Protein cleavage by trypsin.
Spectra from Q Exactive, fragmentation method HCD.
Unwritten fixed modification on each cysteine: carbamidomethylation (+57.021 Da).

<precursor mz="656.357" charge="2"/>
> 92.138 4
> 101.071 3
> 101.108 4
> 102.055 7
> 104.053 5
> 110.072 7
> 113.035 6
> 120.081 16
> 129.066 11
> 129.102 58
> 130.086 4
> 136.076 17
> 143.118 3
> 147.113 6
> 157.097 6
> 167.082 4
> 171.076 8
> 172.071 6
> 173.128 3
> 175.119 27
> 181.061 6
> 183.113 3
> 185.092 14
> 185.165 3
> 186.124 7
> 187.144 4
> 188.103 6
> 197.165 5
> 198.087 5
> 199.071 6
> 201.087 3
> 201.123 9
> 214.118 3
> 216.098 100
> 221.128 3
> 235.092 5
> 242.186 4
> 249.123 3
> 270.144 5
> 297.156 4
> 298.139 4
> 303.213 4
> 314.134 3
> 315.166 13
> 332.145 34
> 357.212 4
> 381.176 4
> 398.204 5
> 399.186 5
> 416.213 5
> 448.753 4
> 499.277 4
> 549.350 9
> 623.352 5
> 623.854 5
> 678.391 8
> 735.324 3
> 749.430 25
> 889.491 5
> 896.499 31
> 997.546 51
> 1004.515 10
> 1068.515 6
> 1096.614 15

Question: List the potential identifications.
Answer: TNVTFAEFVKR
Estimated confidence: 99%

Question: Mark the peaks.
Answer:
  101.108 immonium K
  102.055 immonium E
  120.081 immonium F
  173.128 int. VT-28
  175.119 y(1)
  183.113 int. VT-18
  186.124 int. NV-28
  188.103 a(2)
  198.087 b(2)-18
  199.071 b(2)-17
  201.087 int. AE
  201.123 int. VT
  214.118 int. NV
  216.098 b(2)
  221.128 int. TF-28
  249.123 int. TF
  297.156 b(3)-18
  298.139 b(3)-17
  303.213 y(2)
  315.166 b(3)
  398.204 b(4)-18
  399.186 b(4)-17
  416.213 b(4)
  448.753 y(7)^2
  499.277 y(8)^2
  549.350 y(4)
  678.391 y(5)
  749.430 y(6)
  896.499 y(7)
  997.546 y(8)
  1096.614 y(9)

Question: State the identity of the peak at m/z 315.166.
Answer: m/z: 315.166 | Ion: b(3) | Description: the first 3 residues (TNV), charge 1+